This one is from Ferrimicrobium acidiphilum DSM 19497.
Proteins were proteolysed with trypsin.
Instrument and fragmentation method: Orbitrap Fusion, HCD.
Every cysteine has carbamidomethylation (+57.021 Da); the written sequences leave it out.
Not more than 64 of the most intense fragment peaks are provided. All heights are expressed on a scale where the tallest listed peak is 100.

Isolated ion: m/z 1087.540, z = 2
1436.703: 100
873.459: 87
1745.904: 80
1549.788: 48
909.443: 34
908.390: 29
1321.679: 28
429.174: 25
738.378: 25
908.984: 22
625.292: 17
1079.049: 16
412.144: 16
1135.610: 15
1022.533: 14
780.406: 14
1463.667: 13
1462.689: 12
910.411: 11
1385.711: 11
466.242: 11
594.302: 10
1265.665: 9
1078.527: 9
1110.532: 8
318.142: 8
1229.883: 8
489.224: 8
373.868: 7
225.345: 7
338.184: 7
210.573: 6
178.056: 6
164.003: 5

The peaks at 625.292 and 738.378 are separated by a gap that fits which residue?
They sit 113.086 apart, and that matches leucine or isoleucine (L/I) (residue mass 113.084).

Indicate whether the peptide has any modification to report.
Yes. On the peptide: deamidation on N9.

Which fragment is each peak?
338.184: y2 +YR
466.242: y4 +GA
594.302: y5 +Q
780.406: y7 +SV
909.443: y8 +E
1022.533: y9 +I
1135.610: y10 +L
1321.679: y12 +GE
1436.703: y13 +N(+0.98)
1549.788: y14 +L
1745.904: y16 +PV
873.459: y16++
908.984: y17++ +A
429.174: b5
625.292: b7 +PV
738.378: b8 +L
412.144: b5-NH3
1078.527: parent-H2O++

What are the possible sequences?
- GDGQAPVLN(+0.98)GELIESVQGAYR (almost certain)

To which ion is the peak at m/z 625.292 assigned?
Identity of m/z 625.292: b7 - the first 7 residues (GDGQAPV), charge 1+.

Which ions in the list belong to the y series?
y2, y4, y5, y7, y8, y9, y10, y12, y13, y14, y16 and y17.

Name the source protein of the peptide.
Phosphoribosylaminoimidazole-succinocarboxamide synthase (purC2, A0A0D8FVF3), residues 246 to 266.